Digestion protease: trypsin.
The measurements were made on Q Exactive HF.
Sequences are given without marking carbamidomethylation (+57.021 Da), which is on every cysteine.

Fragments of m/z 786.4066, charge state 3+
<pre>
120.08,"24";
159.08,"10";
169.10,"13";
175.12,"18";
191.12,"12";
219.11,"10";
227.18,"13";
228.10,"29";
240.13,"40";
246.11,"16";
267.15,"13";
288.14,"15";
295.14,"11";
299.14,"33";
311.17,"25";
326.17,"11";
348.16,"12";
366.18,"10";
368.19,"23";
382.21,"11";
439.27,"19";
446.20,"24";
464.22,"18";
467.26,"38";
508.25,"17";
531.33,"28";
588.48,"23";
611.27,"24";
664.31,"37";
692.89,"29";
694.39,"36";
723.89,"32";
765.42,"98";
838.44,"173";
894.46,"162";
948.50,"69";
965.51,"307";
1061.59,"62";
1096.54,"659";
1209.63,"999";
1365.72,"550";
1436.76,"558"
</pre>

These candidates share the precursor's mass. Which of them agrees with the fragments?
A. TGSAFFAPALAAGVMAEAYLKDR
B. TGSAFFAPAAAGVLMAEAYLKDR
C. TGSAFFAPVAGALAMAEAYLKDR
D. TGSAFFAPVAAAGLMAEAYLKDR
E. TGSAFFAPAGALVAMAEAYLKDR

B, that is, TGSAFFAPAAAGVLMAEAYLKDR.

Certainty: very strong, 99%
Assignments: 175.12 y1, 531.33 y4, 694.39 y5, 765.42 y6, 894.46 y7, 965.51 y8, 1096.54 y9, 1209.63 y10, 1365.72 y12, 1436.76 y13, 838.44 y16²⁺, 159.08 b2, 246.11 b3, 464.22 b5, 611.27 b6, 228.10 b3-H2O, 299.14 b4-H2O, 446.20 b5-H2O, 664.31 b7-H2O, 169.10 int AP, 191.12 int AF-CO, 219.11 int AF, 240.13 int APA, 267.15 int FF-CO, 295.14 int FF, 311.17 int APAA, 366.18 int AFF, 368.19 int PAAAG, 467.26 int PAAAGV, 120.08 immonium F